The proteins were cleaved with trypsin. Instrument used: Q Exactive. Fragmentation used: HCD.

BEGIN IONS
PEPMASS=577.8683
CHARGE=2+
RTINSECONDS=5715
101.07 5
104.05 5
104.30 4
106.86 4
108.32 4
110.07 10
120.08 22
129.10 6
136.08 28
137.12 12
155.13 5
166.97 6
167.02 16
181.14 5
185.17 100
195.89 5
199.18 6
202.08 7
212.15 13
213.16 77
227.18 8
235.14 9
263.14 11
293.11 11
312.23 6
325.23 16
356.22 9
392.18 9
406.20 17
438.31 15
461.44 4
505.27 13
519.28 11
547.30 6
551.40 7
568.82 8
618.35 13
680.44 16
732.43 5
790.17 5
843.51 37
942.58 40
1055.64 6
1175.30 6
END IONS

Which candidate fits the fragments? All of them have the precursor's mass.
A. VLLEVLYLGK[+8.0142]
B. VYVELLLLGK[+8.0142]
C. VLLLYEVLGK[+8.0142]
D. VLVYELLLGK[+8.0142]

Candidate D. Compare the matched b and y ions: 5 for A, 6 for B, 5 for C and 10 for D.

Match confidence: almost certain
Fragment assignments: 155.13 -> y1 +K[+8.0142], 212.15 -> y2 +G, 325.23 -> y3 +L, 438.31 -> y4 +L, 551.40 -> y5 +L, 680.44 -> y6 +E, 843.51 -> y7 +Y, 942.58 -> y8 +V, 213.16 -> b2 +VL, 312.23 -> b3 +V, 137.12 -> y1-H2O, 185.17 -> a2, 199.18 -> internal LL-CO, 227.18 -> internal LL, 235.14 -> internal VY-CO, 263.14 -> internal VY, 293.11 -> internal YE, 356.22 -> internal ELL, 392.18 -> internal VYE, 406.20 -> internal YEL, 505.27 -> internal LVYE, 519.28 -> internal YELL, 136.08 -> Y immonium